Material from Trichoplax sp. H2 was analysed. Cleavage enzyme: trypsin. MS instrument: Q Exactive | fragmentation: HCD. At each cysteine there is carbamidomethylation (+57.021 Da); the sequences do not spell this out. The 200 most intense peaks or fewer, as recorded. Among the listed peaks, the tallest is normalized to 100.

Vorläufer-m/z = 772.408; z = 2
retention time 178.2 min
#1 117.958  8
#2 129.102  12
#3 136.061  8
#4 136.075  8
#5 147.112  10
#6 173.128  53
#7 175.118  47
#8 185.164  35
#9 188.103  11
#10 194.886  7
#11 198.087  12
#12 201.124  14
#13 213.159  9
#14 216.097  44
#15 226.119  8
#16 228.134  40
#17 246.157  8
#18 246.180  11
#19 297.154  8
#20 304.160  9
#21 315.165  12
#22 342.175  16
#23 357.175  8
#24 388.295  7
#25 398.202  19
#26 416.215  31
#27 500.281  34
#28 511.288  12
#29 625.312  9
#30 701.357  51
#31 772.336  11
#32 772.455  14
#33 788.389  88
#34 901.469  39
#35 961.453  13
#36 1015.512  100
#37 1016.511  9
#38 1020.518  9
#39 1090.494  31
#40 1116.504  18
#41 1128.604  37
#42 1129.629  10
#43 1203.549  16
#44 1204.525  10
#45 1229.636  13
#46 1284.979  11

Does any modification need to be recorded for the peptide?
No reportable modification.

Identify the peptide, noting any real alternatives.
SLNTLNLSSNPVER (prob. 0.99)

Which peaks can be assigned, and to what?
- y1, 175.118
- y2, 304.160
- y4, 500.281
- y6, 701.357
- y7, 788.389
- y8, 901.469
- y9, 1015.512
- y10, 1128.604
- y11, 1229.636
- b2, 201.124
- b3, 315.165
- b4, 416.215
- b3-18, 297.154
- b4-18, 398.202
- b5-18, 511.288
- a2, 173.128
- int. NT-28, 188.103
- int. NT-18, 198.087
- int. NT, 216.097
- int. LN, 228.134
- y9 iso1, 1016.511